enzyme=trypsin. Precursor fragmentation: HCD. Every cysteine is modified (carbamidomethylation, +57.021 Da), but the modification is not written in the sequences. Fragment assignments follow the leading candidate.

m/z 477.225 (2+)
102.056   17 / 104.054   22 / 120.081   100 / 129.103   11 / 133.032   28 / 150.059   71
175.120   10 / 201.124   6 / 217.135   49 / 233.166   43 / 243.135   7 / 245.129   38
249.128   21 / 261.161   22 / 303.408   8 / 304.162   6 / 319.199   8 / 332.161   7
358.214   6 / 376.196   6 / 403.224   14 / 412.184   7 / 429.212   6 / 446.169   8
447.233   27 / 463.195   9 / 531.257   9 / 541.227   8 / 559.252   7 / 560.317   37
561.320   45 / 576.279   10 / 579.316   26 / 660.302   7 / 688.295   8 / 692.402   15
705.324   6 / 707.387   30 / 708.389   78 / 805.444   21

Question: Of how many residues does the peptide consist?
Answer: Length: 9 residues.

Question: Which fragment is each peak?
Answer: y1 at 150.059, y2 at 249.128, b5 at 463.195, b6 at 576.279, b7 at 705.324, b5-NH3 at 446.169, b6-NH3 at 559.252, b7-NH3 at 688.295, immonium E at 102.056, immonium M at 104.054, immonium F at 120.081

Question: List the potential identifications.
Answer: FSGGNLEVM
Confidence: confident, 99%